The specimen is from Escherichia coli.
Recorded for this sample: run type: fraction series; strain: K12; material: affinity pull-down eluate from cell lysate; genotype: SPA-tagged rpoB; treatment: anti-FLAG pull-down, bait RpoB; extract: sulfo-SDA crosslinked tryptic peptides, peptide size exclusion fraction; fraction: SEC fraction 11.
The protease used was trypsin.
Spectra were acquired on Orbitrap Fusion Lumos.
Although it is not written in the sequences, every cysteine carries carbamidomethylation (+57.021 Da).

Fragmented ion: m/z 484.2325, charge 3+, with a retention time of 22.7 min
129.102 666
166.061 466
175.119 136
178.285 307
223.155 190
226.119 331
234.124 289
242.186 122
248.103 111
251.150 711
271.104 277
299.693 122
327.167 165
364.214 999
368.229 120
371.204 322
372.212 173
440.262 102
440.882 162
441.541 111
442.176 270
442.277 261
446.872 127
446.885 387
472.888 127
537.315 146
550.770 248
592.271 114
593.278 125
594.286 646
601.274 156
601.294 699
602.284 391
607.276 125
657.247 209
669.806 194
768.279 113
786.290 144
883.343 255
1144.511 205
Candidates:
  LKPQTPEEEQHD, good
Chemical formula: C61H95N17O24
Calculated monoisotopic mass: 1449.6736 Da
Precursor error: +1.4 ppm
Taxon: Escherichia coli
Order taken from the database: L1-K2, P3-T5, E8-Q10, H11-D12
Ions assigned:
- b2, 242.186
- y2, 271.104
- y7++, 442.176
- y5, 657.247
- y6-H2O, 768.279
- y6, 786.290
- y7, 883.343